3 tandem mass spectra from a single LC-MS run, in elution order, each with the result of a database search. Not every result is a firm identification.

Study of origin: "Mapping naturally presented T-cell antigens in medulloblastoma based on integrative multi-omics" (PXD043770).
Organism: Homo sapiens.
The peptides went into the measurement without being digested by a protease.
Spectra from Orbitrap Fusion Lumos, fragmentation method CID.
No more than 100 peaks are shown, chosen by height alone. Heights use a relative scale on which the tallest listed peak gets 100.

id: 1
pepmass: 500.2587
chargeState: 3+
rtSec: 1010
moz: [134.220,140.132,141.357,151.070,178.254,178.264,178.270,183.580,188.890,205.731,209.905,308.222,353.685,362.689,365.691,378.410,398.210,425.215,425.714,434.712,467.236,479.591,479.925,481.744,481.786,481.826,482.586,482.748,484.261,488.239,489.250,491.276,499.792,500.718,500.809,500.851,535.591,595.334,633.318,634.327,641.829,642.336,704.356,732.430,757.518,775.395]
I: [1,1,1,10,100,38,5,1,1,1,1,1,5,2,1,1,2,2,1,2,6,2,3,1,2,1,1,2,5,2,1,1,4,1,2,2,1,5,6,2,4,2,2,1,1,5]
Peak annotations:
633.32 y7
704.36 y8
775.40 y9
467.24 b5
595.33 b6
362.69 b7 2+
398.21 b8 2+
641.83 b14 2+
353.69 b7-H2O 2+
425.22 b9-NH3 2+
425.71 b9-NH3 2+ M+1
634.33 y7 M+1
642.34 b14 2+ M+1
Plausible peptides: {"[-17.0265]-QRGAAKEAAGKSSGPT": "probable, 90%"}
Molecular formula: C61H103N21O23
Mass error: +0.5 ppm
Protein: Heterogeneous nuclear ribonucleoprotein U (HNRNPU, Q00839)
Species: Homo sapiens

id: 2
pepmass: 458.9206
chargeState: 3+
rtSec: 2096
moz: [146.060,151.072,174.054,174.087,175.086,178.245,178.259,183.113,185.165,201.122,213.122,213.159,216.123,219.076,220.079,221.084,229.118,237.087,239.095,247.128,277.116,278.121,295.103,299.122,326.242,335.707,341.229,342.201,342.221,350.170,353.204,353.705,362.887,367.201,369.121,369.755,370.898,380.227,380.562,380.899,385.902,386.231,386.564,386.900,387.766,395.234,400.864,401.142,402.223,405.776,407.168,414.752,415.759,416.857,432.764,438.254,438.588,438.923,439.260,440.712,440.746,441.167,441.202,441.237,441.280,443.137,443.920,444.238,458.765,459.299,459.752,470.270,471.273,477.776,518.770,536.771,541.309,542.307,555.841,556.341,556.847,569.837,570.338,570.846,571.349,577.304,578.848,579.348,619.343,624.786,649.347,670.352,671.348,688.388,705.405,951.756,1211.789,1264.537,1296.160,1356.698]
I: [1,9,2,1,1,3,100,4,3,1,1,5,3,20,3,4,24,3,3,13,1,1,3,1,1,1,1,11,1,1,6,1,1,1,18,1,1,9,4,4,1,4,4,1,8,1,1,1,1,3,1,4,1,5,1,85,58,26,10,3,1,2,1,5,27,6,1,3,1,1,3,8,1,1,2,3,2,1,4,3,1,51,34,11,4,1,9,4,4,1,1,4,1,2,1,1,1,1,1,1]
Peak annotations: none made
Plausible peptides: unknown

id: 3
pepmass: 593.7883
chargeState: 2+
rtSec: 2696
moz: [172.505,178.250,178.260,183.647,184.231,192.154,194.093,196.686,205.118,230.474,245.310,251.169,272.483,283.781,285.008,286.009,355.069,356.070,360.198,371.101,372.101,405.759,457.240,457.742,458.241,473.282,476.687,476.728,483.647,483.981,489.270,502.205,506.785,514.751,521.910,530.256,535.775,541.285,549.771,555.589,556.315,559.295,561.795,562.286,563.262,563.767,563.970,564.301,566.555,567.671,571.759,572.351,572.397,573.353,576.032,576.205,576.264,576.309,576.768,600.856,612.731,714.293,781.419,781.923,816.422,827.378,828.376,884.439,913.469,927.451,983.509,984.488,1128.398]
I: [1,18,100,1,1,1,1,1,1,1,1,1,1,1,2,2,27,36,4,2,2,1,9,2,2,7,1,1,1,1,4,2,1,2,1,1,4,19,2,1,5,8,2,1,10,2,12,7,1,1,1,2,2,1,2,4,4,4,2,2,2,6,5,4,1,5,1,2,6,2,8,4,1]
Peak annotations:
360.20 y3
473.28 y4
572.35 y5
816.42 y7
913.47 y8
457.24 y8 2+
514.75 y9 2+
714.29 b7
827.38 b8
457.74 y8 2+ M+1
458.24 y8 2+ M+2
573.35 y5 M+1
828.38 b8 M+1
Plausible peptides: {"GTDPEDVIRNA": "probable, 90%"}
Molecular formula: C48H79N15O20
Mass error: -0.4 ppm